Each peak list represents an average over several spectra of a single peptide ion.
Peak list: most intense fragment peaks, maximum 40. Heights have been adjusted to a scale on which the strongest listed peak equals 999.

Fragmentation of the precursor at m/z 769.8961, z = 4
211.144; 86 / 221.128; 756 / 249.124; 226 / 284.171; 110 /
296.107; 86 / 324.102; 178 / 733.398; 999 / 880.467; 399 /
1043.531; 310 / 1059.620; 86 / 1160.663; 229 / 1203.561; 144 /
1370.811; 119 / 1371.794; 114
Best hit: TFAQDLTN(+0.98)QKGEDAWPITSTTFILIHK (60%); or other (40%)
Marked peaks: a2 (221.128), y10 (1160.663), b2 (249.124), y12 (1370.811), y12+i (1371.794), y2 (284.171), y9 (1059.620)

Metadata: The material is from Escherichia coli. Fragmentation = HCD.